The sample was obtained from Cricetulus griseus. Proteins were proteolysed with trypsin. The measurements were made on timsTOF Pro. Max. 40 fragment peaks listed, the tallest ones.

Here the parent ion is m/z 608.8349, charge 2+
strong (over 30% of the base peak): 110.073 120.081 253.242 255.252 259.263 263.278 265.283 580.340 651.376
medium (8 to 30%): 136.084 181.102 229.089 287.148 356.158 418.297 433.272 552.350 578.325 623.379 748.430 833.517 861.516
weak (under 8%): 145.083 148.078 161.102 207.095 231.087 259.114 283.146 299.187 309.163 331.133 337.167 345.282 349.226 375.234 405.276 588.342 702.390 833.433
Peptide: (+304.21)-QFAPIHAE (0.95)
Mods: a TMTpro tag on the N-terminus
Elemental formula: C50[13C]7H86N12[15N]2O15
Error: -1.7 ppm
Explained intensity: 39%
Stretches of unproven order: H6-E8
Explained peaks: {"110.073": "H immonium", "120.081": "F immonium", "356.158": "y_3", "405.276": "a_1", "433.272": "b_1", "552.350": "a_2", "580.340": "b_2", "623.379": "a_3", "651.376": "b_3", "748.430": "b_4", "833.517": "a_5", "861.516": "b_5"}